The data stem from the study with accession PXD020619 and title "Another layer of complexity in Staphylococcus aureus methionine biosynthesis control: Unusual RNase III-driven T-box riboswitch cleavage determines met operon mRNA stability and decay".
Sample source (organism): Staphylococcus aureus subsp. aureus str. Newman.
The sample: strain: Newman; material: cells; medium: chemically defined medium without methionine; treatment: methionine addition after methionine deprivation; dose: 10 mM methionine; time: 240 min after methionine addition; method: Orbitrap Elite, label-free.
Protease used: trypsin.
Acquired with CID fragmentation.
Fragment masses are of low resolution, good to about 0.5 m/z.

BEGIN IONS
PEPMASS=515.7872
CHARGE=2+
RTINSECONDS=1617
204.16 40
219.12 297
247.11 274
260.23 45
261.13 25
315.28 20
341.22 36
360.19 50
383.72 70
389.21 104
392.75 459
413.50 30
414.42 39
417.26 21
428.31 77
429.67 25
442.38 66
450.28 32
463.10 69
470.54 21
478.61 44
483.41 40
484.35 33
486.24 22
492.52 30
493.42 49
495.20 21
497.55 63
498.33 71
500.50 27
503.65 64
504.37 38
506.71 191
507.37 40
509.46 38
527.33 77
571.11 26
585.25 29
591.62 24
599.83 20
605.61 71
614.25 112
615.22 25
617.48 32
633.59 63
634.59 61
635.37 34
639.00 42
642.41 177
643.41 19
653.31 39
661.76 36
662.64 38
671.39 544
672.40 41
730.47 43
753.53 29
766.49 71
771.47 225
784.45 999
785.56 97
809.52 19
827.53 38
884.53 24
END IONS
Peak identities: -
Proposed peptides: unassigned
Precursor neutral mass: 1029.560 Da